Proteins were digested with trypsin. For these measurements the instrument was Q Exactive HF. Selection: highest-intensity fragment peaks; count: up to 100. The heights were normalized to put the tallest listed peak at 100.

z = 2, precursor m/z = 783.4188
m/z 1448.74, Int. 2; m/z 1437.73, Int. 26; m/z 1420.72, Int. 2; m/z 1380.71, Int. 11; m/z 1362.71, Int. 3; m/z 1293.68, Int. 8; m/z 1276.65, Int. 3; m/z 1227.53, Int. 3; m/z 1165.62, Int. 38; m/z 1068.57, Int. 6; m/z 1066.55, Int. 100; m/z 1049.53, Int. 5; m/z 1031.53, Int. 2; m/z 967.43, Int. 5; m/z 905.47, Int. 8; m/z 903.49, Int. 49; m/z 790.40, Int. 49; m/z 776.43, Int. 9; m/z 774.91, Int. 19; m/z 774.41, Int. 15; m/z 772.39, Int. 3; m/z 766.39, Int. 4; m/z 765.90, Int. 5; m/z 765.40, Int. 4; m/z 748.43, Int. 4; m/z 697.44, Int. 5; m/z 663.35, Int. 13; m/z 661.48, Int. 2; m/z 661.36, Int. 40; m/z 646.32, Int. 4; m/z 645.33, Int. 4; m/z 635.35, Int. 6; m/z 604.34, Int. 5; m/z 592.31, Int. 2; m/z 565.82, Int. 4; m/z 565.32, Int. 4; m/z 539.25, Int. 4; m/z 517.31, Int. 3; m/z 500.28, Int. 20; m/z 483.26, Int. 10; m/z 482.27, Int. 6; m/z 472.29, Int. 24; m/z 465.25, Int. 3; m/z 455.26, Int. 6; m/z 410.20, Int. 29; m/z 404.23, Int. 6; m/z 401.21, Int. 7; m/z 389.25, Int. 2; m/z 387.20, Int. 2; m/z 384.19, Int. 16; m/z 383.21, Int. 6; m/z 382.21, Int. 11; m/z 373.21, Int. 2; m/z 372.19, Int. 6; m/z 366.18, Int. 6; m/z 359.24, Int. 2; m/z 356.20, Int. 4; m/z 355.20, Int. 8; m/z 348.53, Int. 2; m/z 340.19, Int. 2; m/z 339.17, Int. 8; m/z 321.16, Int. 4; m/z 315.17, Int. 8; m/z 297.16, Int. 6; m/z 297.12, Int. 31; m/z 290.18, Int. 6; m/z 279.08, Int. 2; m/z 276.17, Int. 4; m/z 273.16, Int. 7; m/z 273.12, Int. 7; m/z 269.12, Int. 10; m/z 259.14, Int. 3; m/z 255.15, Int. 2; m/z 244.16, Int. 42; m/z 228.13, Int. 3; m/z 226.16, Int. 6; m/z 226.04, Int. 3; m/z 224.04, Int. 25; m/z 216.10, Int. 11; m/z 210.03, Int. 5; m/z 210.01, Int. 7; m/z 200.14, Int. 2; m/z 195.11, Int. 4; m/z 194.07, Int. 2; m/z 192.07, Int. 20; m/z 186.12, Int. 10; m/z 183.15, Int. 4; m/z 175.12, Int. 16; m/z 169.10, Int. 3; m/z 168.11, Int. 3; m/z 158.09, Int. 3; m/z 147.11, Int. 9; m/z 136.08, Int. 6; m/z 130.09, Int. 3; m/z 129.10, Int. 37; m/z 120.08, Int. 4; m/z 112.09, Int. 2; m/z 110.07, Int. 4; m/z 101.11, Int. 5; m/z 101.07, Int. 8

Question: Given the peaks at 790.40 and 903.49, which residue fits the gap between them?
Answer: For a gap of 113.09, the match is leucine or isoleucine (L/I), with residue mass 113.08.

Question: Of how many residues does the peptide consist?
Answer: 14 residues.

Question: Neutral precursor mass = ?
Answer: Applying (m/z − 1.00728) × 2 yields 1564.823 Da.

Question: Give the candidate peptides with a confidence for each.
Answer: KGSQVYIEGSLQTR [near certain]

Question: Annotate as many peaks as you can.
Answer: {"1066.55": "y9", "903.49": "y8", "790.40": "y7", "661.36": "y6", "1165.62": "y10", "1437.73": "y13", "472.29": "a5", "500.28": "b5", "774.91": "precursor-NH3 2+", "175.12": "y1", "384.19": "b4-NH3", "774.41": "precursor-H2O 2+", "663.35": "b6", "1380.71": "y12", "216.10": "internal SQ", "186.12": "b2", "483.26": "b5-NH3", "776.43": "b7", "1293.68": "y11", "315.17": "internal SQV", "101.07": "imm(Q)", "905.47": "b8", "273.12": "internal GSQ", "273.16": "b3", "401.21": "b4", "383.21": "b4-H2O", "404.23": "y3", "635.35": "a6", "372.19": "internal GSQV", "482.27": "b5-H2O", "136.08": "imm(Y)", "297.16": "internal SQV-H2O", "1049.53": "b10", "101.11": "a1", "604.34": "y5", "276.17": "y2", "748.43": "a7", "646.32": "b6-NH3", "645.33": "b6-H2O", "158.09": "y1-NH3", "517.31": "y4", "168.11": "b2-H2O", "259.14": "y2-NH3", "772.39": "y7-H2O", "228.13": "internal QV", "169.10": "b2-NH3", "1276.65": "y11-NH3", "1362.71": "y12-H2O", "387.20": "y3-NH3", "200.14": "internal QV-CO", "255.15": "b3-H2O", "112.09": "imm(R-NH3)", "1420.72": "y13-NH3", "1031.53": "b10-H2O"}

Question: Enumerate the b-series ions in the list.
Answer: b2, b3, b4, b5, b6, b7, b8 and b10.

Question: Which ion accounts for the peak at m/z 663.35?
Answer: m/z 663.35, ion b6, the first 6 residues (KGSQVY), charge 1+.

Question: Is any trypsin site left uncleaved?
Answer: 1 in total, after K1.